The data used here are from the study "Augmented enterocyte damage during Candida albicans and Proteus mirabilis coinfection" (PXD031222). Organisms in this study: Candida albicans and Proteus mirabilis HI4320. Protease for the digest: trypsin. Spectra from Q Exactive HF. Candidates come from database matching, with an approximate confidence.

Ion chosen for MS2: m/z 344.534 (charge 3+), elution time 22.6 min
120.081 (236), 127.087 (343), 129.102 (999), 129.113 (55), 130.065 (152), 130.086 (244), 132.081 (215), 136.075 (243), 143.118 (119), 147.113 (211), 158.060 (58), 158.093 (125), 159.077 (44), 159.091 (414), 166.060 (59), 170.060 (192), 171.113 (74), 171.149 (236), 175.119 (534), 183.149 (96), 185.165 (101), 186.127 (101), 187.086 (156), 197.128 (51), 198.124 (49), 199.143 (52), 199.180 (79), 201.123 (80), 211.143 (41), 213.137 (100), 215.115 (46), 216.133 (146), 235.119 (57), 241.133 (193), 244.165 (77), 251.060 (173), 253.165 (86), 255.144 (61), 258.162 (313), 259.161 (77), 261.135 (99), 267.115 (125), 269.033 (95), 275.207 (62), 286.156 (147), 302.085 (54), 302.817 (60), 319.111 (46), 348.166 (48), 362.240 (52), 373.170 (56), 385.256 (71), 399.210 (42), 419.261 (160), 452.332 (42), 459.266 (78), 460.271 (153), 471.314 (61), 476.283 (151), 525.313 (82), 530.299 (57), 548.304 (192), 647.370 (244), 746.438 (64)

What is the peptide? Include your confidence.
VWVVEGSKK
Assignment confidence: 99%

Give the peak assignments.
* 129.10 = y1-H2O+
* 130.09 = y1-NH3+
* 147.11 = y1+
* 159.09 = Imm-W
* 258.16 = a2+
* 275.21 = y2+
* 286.16 = b2+
* 362.24 = y3+
* 373.17 = int(VEGS)
* 419.26 = y4+
* 548.30 = y5+
* 647.37 = y6+
* 746.44 = y7+